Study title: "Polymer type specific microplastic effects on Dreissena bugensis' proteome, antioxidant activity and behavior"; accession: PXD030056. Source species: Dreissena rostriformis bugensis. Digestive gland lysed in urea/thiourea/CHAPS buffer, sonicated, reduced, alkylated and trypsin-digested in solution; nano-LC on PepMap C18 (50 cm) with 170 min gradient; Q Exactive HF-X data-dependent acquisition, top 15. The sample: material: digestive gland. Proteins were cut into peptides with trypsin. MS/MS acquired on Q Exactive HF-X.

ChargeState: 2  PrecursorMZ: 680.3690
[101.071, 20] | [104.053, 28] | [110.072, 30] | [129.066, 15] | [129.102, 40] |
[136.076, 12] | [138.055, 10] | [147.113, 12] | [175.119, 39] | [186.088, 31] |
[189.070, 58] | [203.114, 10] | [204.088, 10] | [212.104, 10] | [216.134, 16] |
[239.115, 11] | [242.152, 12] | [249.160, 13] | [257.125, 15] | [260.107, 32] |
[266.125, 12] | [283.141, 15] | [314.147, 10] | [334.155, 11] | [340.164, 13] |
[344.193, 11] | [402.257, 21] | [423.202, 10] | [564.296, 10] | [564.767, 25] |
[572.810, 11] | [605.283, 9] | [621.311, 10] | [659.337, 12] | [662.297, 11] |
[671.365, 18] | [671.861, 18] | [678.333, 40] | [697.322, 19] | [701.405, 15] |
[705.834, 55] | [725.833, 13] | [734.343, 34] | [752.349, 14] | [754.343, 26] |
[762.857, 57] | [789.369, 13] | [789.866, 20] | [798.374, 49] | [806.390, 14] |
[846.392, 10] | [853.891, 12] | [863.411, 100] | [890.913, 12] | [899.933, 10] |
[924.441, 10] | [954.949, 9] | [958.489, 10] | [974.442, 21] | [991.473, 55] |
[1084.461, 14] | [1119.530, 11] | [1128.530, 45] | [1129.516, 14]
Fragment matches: 175.119 is y1; 402.257 is y3; 701.405 is y6; 572.810 is y10^2; 216.134 is b2; 344.193 is b3; 659.337 is b6; 958.489 is b9; 564.296 is y10-NH3^2; 671.365 is prec-H2O^2; 671.861 is prec-NH3^2; 101.071 is immonium Q
Possible peptides:
1. SKQLSDIADARR (confidence 0.90)
Molecular formula: C55H98N20O20; Precursor mass error: -2.3 ppm; Share of listed intensity explained: 15%; Backbone bonds with an ion: 5 of 11; Measured neutral mass: 1358.723 Da; Residues whose order the peaks leave open: S1-K2, L4-D6, I7-D9, A10-R11